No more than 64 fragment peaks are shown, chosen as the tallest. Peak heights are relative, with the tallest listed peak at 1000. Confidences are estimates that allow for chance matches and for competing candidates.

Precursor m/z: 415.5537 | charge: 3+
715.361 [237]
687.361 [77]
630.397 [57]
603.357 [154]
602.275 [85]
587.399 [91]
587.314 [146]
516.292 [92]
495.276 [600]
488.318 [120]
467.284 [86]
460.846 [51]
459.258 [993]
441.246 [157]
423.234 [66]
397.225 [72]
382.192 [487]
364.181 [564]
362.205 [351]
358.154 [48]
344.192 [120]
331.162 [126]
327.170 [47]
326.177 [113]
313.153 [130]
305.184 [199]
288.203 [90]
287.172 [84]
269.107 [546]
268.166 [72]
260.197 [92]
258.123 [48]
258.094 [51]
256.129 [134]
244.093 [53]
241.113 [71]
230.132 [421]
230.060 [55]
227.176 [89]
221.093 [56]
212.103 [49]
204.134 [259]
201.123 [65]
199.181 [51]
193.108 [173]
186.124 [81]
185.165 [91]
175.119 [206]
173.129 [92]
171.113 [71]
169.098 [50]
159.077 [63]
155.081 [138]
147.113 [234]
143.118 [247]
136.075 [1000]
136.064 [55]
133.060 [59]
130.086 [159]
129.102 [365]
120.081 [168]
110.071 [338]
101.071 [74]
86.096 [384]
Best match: HMLLYGAPGTGK, probability 0.99
Elemental formula: C56H89N15O15S; Calculated mass: 1243.6383 Da; Matched intensity: 75%; From protein: ATPase, AAA family protein (TGME49_234420, A0A125YNK2); Position in protein: 342-353; Measured neutral mass: 1243.639 Da; Order not fixed by the main ion series: H1-M2
Assignments:
715.361 [237] "b6"
687.361 [77] "n/a"
630.397 [57] "n/a"
603.357 [154] "n/a"
602.275 [85] "n/a"
587.399 [91] "n/a"
587.314 [146] "y7"
516.292 [92] "n/a"
495.276 [600] "b4"
488.318 [120] "n/a"
467.284 [86] "a4"
460.846 [51] "n/a"
459.258 [993] "y5"
441.246 [157] "y5-H2O"
423.234 [66] "y9-H2O^2"
397.225 [72] "n/a"
382.192 [487] "b3"
364.181 [564] "b3-H2O"
362.205 [351] "y4"
358.154 [48] "n/a"
344.192 [120] "y4-H2O"
331.162 [126] "n/a"
327.170 [47] "internal APGT"
326.177 [113] "n/a"
313.153 [130] "internal PGTG"
305.184 [199] "y3"
288.203 [90] "n/a"
287.172 [84] "y3-H2O"
269.107 [546] "b2"
268.166 [72] "n/a"
260.197 [92] "n/a"
258.123 [48] "n/a"
258.094 [51] "n/a"
256.129 [134] "internal PGT"
244.093 [53] "n/a"
241.113 [71] "a2"
230.132 [421] "y5^2"
230.060 [55] "n/a"
227.176 [89] "internal LL"
221.093 [56] "internal YG"
212.103 [49] "n/a"
204.134 [259] "y2"
201.123 [65] "n/a"
199.181 [51] "internal LL-CO"
193.108 [173] "n/a"
186.124 [81] "y2-H2O"
185.165 [91] "n/a"
175.119 [206] "n/a"
173.129 [92] "n/a"
171.113 [71] "n/a"
169.098 [50] "internal AP"
159.077 [63] "internal GT"
155.081 [138] "internal PG"
147.113 [234] "y1"
143.118 [247] "n/a"
136.075 [1000] "immonium Y"
136.064 [55] "n/a"
133.060 [59] "n/a"
130.086 [159] "y1-NH3"
129.102 [365] "y1-H2O"
120.081 [168] "n/a"
110.071 [338] "immonium H"
101.071 [74] "n/a"
86.096 [384] "immonium L/I"

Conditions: The sample was taken from Toxoplasma gondii ME49. Sample conditions: strain: ME49; extract: in-gel tryptic digest. Proteins were subjected to digestion with trypsin. The peptides were measured on Orbitrap Eclipse.